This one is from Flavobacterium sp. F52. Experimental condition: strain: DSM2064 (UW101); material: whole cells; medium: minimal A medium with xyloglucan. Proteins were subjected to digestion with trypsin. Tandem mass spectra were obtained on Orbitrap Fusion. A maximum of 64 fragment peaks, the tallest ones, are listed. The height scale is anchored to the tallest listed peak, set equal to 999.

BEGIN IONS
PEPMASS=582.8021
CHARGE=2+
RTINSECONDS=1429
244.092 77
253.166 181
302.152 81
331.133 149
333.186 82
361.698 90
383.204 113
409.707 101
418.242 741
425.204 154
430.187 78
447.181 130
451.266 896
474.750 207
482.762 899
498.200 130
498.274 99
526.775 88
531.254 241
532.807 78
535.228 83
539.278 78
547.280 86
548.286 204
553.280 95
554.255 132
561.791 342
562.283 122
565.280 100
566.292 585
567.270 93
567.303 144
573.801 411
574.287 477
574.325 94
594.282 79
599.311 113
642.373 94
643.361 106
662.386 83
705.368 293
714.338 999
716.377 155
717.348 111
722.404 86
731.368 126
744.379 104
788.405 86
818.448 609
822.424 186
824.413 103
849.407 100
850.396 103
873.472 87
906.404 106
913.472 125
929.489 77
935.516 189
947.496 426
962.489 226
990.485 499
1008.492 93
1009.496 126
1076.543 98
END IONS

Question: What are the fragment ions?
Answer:
m/z 451.266: y3
m/z 566.292: y4
m/z 361.698: y5^2+
m/z 418.242: y6^2+
m/z 482.762: y7^2+
m/z 547.280: y8^2+
m/z 599.311: b5
m/z 714.338: b6
m/z 990.485: b8
m/z 548.286: y4-H2O
m/z 705.368: y5-NH3
m/z 818.448: y6-NH3
m/z 947.496: y7-NH3
m/z 1076.543: y8-NH3
m/z 425.204: b4-H2O
m/z 962.489: a8
m/z 573.801: parent-H2O^2+
m/z 574.287: parent-NH3^2+

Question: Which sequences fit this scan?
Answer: {"AEELRDYLR": 0.99}

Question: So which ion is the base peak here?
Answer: Peak at m/z 714.338, assigned b6: the first 6 residues (AEELRD), charge 1+.

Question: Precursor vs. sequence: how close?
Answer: theoretical_mz=582.8040; error=-3.3 ppm.

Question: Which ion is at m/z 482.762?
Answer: m/z 482.762 = y7^2+; the last 7 residues (ELRDYLR), charge 2+.